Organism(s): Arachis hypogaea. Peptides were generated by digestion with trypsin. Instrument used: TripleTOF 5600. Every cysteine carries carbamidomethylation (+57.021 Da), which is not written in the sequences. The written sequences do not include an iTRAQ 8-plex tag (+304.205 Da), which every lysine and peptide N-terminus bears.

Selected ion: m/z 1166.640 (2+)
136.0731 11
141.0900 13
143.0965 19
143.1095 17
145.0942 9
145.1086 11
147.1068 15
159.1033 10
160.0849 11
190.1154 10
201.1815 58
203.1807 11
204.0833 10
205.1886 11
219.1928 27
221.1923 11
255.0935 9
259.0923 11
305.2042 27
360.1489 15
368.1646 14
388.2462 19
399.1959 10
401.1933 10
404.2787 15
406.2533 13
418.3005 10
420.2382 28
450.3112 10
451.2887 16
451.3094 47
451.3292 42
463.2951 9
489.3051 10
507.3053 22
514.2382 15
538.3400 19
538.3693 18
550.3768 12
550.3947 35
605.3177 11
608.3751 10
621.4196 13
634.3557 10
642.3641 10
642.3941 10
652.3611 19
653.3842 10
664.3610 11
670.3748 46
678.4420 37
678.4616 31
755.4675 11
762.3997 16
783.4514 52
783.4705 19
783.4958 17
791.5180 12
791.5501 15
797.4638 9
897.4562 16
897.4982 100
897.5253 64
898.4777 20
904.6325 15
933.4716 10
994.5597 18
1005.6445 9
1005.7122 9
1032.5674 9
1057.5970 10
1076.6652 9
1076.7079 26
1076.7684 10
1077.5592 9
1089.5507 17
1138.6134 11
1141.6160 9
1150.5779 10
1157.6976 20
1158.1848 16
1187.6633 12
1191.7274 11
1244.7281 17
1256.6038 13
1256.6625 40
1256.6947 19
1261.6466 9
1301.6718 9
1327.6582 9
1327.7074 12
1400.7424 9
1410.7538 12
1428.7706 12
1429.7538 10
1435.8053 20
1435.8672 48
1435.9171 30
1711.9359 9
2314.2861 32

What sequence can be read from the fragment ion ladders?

The precursor's neutral mass is 2331.265 Da, given m/z 1166.640 and charge 2+.

y series, C-terminal residue first, counted from water plus a proton (19.018):
y1 451.3094: +432.2916 = K(+304.21)
y2 550.3947: +99.0853 = V
y3 621.4196: +71.0249 = A
y4 678.4420: +57.0224 = G
y5 791.5180: +113.0760 = L/I
y7 1005.6445: +214.1265 = a gap (could be L/I + T, in either order)
y 1191.7274: +186.0829 = a gap (could be W, or A + D, or E + G, or S + V, in either order)
y 1435.8672: +244.1398 = a gap (could be F + P, or L/I + M, in either order)
MH+ - last y ion: 896.41 = an unread stretch

b series, N-terminal residue first, counted from a proton (1.007):
b1 406.2533: +405.2460 = T with the terminal +304.21
b2 507.3053: +101.0520 = T
b3 670.3748: +163.0695 = Y
b4 783.4514: +113.0766 = L/I
b5 897.4982: +114.0468 = N
b6 994.5597: +97.0615 = P
b7 1141.6160: +147.0563 = F
b8 1256.6625: +115.0465 = D
b9 1327.7074: +71.0449 = A
b 1711.9359: +384.2285 = an unread stretch
Delta (MH+ - H2O - last b): 602.33 = an unread stretch

Putting the steps together: TTYLNPFDA<214.1265>LGAVK. This is not a full sequence. L is written for L/I.

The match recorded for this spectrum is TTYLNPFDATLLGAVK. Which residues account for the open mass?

The gap of 214.1265 is TL, calculated 214.132.
Whole peptide: calculated 2331.330 Da, measured 2331.265.

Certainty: 99%
Annotation: y1 at 451.3094, y2 at 550.3947, y3 at 621.4196, y4 at 678.4420, y5 at 791.5180, y7 at 1005.6445, y8 at 1076.7079, y9 at 1191.7274, y11 at 1435.8672, b1 at 406.2533, b2 at 507.3053, b3 at 670.3748, b4 at 783.4514, b5 at 897.4982, b6 at 994.5597, b7 at 1141.6160, b8 at 1256.6625, b9 at 1327.7074, b13 at 1711.9359, b2-H2O at 489.3051, b3-H2O at 652.3611, a3 at 642.3641, Imm-Y at 136.0731